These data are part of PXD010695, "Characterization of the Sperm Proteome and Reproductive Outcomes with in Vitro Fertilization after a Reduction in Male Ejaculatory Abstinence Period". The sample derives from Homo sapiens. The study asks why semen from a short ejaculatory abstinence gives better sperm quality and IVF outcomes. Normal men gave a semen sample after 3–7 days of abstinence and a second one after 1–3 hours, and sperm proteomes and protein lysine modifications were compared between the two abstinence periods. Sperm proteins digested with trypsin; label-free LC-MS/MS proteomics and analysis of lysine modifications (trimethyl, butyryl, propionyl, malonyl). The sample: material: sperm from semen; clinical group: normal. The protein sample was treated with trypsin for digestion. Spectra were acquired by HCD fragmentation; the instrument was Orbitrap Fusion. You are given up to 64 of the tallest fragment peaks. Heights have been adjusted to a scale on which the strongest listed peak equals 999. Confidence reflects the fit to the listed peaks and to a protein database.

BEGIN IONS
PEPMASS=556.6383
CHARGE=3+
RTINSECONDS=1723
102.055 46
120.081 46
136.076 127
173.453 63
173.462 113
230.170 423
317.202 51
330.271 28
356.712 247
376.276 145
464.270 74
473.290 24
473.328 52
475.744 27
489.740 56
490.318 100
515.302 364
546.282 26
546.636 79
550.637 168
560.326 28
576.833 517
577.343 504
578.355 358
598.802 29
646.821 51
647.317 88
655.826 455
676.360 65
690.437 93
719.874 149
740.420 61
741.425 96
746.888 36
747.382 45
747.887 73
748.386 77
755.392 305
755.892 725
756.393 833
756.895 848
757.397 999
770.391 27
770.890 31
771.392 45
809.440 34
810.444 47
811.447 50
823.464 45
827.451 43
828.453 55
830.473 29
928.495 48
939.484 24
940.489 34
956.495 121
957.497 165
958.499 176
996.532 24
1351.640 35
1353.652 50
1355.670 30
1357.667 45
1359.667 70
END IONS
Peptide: (+229.16)-SFLYSELSNK(+229.16) with a sodium ion in place of a proton (+21.982 Da) (unlocalised)
Assignment confidence: 0.75
Competing matches: none of these (0.25)
Measured neutral mass: 1666.893 Da
Assignments:
m/z 376.276: y1
m/z 490.318: y2
m/z 690.437: y4
m/z 928.495: y6
m/z 546.282: y7 2+
m/z 676.360: y9 2+
m/z 317.202: b1
m/z 464.270: b2
m/z 740.420: b4
m/z 827.451: b5
m/z 473.290: y2-NH3
m/z 560.326: y3-NH3
m/z 809.440: b5-H2O
m/z 550.637: precursor-H2O 3+
m/z 120.081: imm(F)
m/z 136.076: imm(Y)
m/z 230.170: tag ion